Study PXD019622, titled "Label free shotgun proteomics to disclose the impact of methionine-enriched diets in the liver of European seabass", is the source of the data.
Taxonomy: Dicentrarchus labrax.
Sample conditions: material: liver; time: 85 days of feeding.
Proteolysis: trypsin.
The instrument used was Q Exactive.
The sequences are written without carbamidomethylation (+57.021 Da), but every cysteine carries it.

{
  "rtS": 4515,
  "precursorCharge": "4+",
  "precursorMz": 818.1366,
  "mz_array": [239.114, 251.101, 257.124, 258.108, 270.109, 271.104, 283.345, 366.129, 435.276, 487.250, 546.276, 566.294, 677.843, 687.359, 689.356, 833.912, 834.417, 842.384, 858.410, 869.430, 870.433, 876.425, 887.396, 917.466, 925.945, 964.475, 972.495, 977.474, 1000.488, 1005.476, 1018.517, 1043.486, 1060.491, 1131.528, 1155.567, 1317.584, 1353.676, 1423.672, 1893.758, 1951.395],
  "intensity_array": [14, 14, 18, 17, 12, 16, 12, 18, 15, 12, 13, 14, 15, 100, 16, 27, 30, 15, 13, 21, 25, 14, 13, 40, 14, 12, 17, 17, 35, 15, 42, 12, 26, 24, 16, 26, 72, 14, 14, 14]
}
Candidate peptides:
- AADGPGDRFIMGESQAGQQPTHTVMPGQVMR, strong
Matched intensity: 60%
Backbone bonds with an ion: 12 of 30
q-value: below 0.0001
Order not fixed by the main ion series: A1-D3, G4-F9, G12-E13, S14-Q15, G17-Q19, P20-T21, V24-M25, P26-R31
Assignments: 687.36 = y(6); 917.47 = y(8); 1018.52 = y(9); 1155.57 = y(10); 1353.68 = y(12); 833.91 = y(15)²⁺; 869.43 = y(16)²⁺; 258.11 = b(3); 887.40 = b(9); 1000.49 = b(10); 1131.53 = b(11); 1317.58 = b(13); 972.50 = a(10); 239.11 = int. TH; 257.12 = int. QQ; 270.11 = int. DGP; 834.42 = y(15)²⁺ isotope